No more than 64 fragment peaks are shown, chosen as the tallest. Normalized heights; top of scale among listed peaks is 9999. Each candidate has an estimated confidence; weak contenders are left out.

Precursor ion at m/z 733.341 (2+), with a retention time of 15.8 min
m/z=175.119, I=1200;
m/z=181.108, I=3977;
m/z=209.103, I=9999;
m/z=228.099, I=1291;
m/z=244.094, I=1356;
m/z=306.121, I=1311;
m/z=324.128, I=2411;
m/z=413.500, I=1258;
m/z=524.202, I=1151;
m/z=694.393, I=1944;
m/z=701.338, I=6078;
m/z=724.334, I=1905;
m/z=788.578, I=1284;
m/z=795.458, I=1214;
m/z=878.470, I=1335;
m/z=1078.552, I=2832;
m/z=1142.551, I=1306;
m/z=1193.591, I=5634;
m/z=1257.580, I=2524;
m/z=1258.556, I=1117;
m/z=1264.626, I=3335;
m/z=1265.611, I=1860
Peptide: HADAEM(ox)TGYVVTR
ID confidence: 90%
Alternative assignments: n/a
PTMs: oxidation on M6
Theoretical neutral mass: 1464.6667 Da
Intensity explained: 71%
Bond coverage: 4 of 12
Protein: Mitogen-activated protein kinase 13 (MAPK13, O15264)
Residues: 174-186
Protein's organism: Homo sapiens
Marked peaks: y1 175.119 | a2 181.108 | b2 209.103 | b3-H2O 306.121 | b3 324.128 | y6 694.393 | p-CH4SO 2+ 701.338 | p-H2O 2+ 724.334 | y8-CH4SO 878.470 | y10-CH4SO 1078.552 | y10 1142.551 | y11 1257.580 | y12-CH4SO 1264.626

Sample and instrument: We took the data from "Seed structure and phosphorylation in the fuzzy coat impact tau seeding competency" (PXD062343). The sample was sourced from Homo sapiens. Sample details: treatment: GSK3 beta + SAPK4 (MAPK13) + CK1 delta kinases. The proteins underwent trypsin digestion. Spectra from Orbitrap Exploris 480, fragmentation method HCD.